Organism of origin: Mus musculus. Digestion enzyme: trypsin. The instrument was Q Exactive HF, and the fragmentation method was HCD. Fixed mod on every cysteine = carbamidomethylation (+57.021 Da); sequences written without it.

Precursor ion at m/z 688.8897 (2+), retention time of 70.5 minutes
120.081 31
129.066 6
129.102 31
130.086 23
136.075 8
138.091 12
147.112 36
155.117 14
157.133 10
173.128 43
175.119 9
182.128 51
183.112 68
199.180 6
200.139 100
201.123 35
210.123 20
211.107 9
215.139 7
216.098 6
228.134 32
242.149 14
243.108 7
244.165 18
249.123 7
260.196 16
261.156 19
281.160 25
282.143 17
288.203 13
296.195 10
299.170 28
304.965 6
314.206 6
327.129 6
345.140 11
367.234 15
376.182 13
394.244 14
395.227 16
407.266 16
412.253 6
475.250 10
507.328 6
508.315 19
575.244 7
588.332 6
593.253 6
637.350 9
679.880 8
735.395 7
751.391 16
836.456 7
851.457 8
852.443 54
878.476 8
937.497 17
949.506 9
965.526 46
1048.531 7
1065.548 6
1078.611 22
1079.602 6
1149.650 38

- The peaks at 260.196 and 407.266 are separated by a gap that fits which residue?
  The gap is 147.070, which matches phenylalanine (F), residue mass 147.068.

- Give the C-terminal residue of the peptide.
  K = lysine.

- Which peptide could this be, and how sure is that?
  QVALLTNETFLK [firm, 99%]

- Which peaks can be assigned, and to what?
  - y1, 147.112
- y2, 260.196
- y3, 407.266
- y4, 508.315
- y5, 637.350
- y6, 751.391
- y7, 852.443
- y8, 965.526
- y9, 1078.611
- y10, 1149.650
- b2, 228.134
- b3, 299.170
- b4, 412.253
- y1-H2O, 129.102
- y1-NH3, 130.086
- b2-H2O, 210.123
- b2-NH3, 211.107
- b3-H2O, 281.160
- b3-NH3, 282.143
- b4-H2O, 394.244
- b4-NH3, 395.227
- b5-H2O, 507.328
- b8-H2O, 851.457
- a2, 200.139
- p-H2O(2+), 679.880
- int. LT, 215.139
- int. TN, 216.098
- int. TF, 249.123
- int. TNE-H2O, 327.129
- int. TNE, 345.140
- F immonium, 120.081